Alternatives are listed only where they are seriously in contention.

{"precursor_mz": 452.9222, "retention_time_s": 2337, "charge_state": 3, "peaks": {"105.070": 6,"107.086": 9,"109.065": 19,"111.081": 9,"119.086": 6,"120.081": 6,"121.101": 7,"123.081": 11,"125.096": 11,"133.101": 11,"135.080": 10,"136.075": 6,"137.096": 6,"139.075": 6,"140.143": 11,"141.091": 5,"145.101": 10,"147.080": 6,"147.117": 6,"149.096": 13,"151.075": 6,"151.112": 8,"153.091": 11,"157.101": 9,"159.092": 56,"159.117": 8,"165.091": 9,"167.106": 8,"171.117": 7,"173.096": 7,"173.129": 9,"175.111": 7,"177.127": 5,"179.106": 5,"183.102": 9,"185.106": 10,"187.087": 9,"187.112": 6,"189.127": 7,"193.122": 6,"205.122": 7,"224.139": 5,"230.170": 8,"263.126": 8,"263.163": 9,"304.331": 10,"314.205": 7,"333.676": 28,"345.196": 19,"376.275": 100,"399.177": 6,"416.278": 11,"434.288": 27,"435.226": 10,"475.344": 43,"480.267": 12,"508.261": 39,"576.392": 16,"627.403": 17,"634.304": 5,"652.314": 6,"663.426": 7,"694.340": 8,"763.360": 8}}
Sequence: (+229.16)-DYWSTVK(+229.16) (99%)
Monoisotopic mass: 1355.7491 Da; Mass error: -3.2 ppm; Matched intensity: 41%; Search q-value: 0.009; Protein match: Apolipoprotein C-III (APOC3, P02656); Position in protein: 72-78; Protein's organism: Homo sapiens
Peaks accounted for: 376.275 -> y1+, 159.092 -> imm. W, 475.344 -> y2+, 508.261 -> b2+, 345.196 -> b1+, 576.392 -> y3+, 480.267 -> a2+, 694.340 -> b3+, 230.170 -> whole tag, 763.360 -> b4-H2O+, 663.426 -> y4+, 136.075 -> imm. Y

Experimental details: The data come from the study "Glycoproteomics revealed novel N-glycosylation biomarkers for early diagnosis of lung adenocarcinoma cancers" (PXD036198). The analysed material came from Homo sapiens. Conditions of this sample: material: blood plasma; extract: HILIC-enriched N-glycopeptides, deglycosylated with PNGase F; mixed groups: stage I lung adenocarcinoma and healthy controls. Enzymatic digestion was performed using trypsin. Note that the data were acquired on Q Exactive HF with HCD fragmentation.